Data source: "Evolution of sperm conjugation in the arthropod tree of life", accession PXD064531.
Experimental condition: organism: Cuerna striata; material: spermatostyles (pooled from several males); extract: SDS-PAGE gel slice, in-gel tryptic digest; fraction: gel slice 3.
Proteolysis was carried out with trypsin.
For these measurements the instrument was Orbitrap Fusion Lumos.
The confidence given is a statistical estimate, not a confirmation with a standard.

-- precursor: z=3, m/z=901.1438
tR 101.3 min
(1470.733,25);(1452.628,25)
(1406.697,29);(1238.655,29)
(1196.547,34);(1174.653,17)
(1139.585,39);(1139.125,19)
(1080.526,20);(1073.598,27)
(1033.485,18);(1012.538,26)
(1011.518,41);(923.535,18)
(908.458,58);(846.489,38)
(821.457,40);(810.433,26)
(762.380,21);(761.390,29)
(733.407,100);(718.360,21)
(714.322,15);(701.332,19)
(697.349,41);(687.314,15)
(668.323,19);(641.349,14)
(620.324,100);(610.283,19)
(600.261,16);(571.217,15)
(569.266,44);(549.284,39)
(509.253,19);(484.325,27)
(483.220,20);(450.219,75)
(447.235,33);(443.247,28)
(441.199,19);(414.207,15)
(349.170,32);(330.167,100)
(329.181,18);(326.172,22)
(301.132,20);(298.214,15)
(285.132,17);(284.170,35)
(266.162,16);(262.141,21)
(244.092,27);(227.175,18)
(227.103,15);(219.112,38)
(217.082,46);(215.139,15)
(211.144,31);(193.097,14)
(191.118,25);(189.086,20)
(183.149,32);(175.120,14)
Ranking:
1. TDLIKPEVDQVSDSTNLIIAVTSDK	very high, 99%
Elemental formula: C116H197N29O44; Calculated mass: 2700.4069 Da; Error: +1.0 ppm; Explained intensity: 43%; Cleavages seen: 14 of 24; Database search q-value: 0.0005; From protein: ATP synthase subunit gamma (g.2178, A0A1B6EJI0); Residues: 56-80
Labelled peaks: 733.407 [y7] | 330.167 [b3] | 620.324 [y6] | 450.219 [y4] | 217.082 [b2] | 1011.518 [b9] | 1139.585 [b10] | 549.284 [y5] | 846.489 [y8] | 349.170 [y3] | 1238.655 [b11] | 443.247 [b4] | 326.172 [internal-PEV] | 262.141 [y2] | 189.086 [a2] | 441.199 [internal-PEVD] | 668.323 [internal-PEVDQV] | 329.181 [internal-TNL] | 1174.653 [y11]